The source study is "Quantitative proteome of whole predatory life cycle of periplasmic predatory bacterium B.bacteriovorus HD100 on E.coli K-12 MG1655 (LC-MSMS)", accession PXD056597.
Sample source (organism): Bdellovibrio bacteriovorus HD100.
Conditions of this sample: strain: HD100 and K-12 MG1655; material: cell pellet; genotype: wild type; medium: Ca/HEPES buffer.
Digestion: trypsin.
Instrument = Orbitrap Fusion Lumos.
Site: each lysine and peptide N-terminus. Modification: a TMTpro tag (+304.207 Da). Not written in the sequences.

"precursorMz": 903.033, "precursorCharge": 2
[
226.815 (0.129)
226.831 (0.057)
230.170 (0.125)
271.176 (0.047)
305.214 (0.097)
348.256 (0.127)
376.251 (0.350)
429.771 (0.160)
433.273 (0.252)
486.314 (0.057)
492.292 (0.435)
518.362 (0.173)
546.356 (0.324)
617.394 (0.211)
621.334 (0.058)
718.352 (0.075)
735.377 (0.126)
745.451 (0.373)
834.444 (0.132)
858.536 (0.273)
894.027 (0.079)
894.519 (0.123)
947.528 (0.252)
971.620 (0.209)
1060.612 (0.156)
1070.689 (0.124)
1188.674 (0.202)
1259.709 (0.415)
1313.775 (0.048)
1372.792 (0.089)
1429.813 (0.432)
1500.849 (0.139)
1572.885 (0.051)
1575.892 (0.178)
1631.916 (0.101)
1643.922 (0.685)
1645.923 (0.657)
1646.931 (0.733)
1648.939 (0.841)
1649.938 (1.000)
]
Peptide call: AGIAQILVNEGFIR
Estimated probability: 99%
Modifications: only the fixed ones | Theoretical neutral mass: 1804.0532 Da | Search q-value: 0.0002 | Species: Bdellovibrio bacteriovorus | Neutral mass: 1804.051 Da | Residues whose order the peaks leave open: G11-R14
Annotated peaks:
y(4)	492.292
y(5)	621.334
y(6)	735.377
y(7)	834.444
y(8)	947.528
y(9)	1060.612
y(10)	1188.674
y(11)	1259.709
y(12)	1372.792
y(13)	1429.813
b(1)	376.251
b(2)	433.273
b(3)	546.356
b(4)	617.394
b(5)	745.451
b(6)	858.536
b(7)	971.620
b(8)	1070.689
b(10)	1313.775
y(2)-NH3	271.176
y(6)-NH3	718.352
b(12)-NH3	1500.849
a(1)	348.256
a(3)	518.362
parent-H2O^2+	894.027
parent-NH3^2+	894.519
cleaved tag	305.214